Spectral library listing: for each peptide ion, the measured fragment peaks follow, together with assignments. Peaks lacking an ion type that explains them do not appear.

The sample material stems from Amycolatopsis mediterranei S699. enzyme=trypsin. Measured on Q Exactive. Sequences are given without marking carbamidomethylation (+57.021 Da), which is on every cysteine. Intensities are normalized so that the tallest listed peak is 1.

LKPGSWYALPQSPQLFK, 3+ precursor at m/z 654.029
944.522,1.000 [y(8)]
472.763,0.473 [y(8)++]
719.406,0.468 [y(6)]
226.118,0.467 [int(PQ)]
903.480,0.446 [b(8)]
632.376,0.391 [y(5)]
662.293,0.248 [int(PGSWYA)]
704.371,0.207 [b(13)-H2O++]
136.076,0.205 [immonium Y]
832.426,0.190 [b(7)]
313.148,0.127 [int(PQS)]
428.191,0.106 [int(PGSW)]
538.265,0.103 [int(PQSPQ)]
242.186,0.099 [b(2)]
847.462,0.098 [y(7)]
651.341,0.093 [int(PQSPQL)]
407.265,0.092 [y(3)]
147.112,0.091 [y(1)]
464.250,0.087 [y(8)-NH3++]
159.091,0.085 [immonium W]
339.201,0.085 [int(LPQ)]
294.183,0.079 [y(2)]
1016.561,0.068 [b(9)]
426.234,0.063 [int(LPQS)]
Chance of being right: 0.99